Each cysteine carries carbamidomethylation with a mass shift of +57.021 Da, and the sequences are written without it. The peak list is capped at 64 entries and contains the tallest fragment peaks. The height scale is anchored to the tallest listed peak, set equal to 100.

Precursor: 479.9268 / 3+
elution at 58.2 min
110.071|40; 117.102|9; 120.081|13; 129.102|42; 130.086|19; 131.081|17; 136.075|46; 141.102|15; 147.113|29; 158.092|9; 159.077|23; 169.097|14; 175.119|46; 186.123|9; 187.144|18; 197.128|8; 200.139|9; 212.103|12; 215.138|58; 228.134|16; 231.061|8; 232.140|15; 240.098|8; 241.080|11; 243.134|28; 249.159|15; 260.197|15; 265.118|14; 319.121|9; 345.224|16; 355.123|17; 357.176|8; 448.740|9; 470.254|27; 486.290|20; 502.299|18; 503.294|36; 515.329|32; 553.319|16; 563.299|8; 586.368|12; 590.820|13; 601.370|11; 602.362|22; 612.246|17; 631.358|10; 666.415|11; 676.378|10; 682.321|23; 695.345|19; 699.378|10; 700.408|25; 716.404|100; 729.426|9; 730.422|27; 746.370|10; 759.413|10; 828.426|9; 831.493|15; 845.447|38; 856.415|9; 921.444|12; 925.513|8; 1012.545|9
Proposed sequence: SAVPASPARDPELK
Match probability: 90%
Modifications: none; Share of listed intensity explained: 16%; Bond coverage: 7 of 13; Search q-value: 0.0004; Protein match: Distal membrane-arm assembly complex protein 1 (Dmac1, Q9CQ00); Residues: 31-44; Taxon: Mus musculus; Measured neutral mass: 1436.759 Da
Labelled peaks: {"129.102": "y1-H2O", "130.086": "y1-NH3", "131.081": "a2", "147.113": "y1", "159.077": "b2", "260.197": "y2", "486.290": "y4", "590.820": "y11^2", "925.513": "y8", "1012.545": "y9"}

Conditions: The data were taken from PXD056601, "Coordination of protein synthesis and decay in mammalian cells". The sample material stems from Mus musculus. Protease: trypsin. Peptides were fragmented with HCD and the spectra were recorded on Orbitrap Exploris 480.